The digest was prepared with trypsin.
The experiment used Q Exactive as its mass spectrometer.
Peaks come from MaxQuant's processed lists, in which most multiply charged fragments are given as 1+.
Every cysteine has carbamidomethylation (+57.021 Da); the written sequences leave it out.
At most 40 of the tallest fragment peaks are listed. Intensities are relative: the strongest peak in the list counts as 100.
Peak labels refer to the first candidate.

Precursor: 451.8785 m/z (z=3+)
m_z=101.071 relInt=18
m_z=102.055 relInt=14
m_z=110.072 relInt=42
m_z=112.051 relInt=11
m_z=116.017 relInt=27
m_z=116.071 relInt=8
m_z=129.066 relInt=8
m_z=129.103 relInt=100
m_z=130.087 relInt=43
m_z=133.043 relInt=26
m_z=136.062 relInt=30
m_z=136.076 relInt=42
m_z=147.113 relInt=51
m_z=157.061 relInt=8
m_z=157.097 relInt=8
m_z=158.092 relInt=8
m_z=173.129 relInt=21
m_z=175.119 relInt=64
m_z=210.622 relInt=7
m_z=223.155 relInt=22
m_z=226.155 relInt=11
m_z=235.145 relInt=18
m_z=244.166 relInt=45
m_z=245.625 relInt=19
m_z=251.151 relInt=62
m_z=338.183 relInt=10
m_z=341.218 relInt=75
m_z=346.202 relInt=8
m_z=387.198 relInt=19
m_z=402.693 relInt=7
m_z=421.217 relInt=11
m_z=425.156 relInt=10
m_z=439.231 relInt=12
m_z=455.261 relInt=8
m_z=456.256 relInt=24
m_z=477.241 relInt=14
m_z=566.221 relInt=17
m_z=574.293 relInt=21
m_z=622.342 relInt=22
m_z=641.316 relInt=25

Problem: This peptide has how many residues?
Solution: Its length is 12 residues.

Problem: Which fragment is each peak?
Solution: y1 +K = 147.113, y2 +P = 244.166, y3 +P = 341.218, y4 +N = 455.261, b2 +HL = 251.151, b3 +S = 338.183, b4 +T = 439.231, y1-H2O = 129.103, y1-NH3 = 130.087, y2-H2O = 226.155, b4-H2O = 421.217, a2 = 223.155, imm(Q) = 101.071, imm(H) = 110.072, imm(C(cam)) = 133.043

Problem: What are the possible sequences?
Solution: HLSTCDGQNPPK
Confidence: almost certain, 99%

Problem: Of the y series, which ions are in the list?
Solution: y1, y2, y3 and y4.

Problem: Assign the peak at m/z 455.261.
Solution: m/z 455.261 is identified as y4, representing the last 4 residues (NPPK), charge 1+.

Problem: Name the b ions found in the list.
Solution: b2, b3 and b4.